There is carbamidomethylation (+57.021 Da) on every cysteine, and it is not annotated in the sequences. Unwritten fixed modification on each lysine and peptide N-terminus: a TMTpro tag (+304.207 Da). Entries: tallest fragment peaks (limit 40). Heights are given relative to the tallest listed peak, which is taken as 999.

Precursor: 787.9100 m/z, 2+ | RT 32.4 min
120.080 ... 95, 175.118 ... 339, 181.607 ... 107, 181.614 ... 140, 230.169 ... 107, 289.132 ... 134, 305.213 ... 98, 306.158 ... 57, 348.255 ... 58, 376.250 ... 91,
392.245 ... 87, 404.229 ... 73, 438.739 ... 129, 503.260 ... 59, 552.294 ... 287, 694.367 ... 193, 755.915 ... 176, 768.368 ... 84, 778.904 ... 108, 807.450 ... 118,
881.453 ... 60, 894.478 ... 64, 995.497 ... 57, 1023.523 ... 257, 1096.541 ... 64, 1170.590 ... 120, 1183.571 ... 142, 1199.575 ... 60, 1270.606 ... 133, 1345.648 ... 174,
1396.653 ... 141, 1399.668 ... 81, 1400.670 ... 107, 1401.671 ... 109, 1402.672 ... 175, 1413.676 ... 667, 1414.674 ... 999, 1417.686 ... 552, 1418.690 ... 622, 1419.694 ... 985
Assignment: SSTNLSEFVMR, near certain, 99%
PTMs: only the fixed ones
Chemical formula: C61[13C]7H112N16[15N]2O22S
Calculated mass: 1573.8095 Da
Matched intensity: 29%
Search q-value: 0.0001
Species: Homo sapiens
Fragment assignments: [(175.118, "y1"), (306.158, "y2"), (552.294, "y4"), (768.368, "y6"), (881.453, "y7"), (995.497, "y8"), (1096.541, "y9"), (1183.571, "y10"), (392.245, "b1"), (694.367, "b4"), (807.450, "b5"), (894.478, "b6"), (1023.523, "b7"), (1170.590, "b8"), (289.132, "y2-NH3"), (778.904, "p-H2O++"), (120.080, "F immonium"), (305.213, "intact tag")]

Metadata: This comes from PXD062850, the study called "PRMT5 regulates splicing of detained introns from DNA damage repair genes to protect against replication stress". The sample originates from Homo sapiens. Sample conditions: material: Merkel cell carcinoma cells. Proteins were digested with trypsin. Instrument = Orbitrap Eclipse; fragmentation = HCD.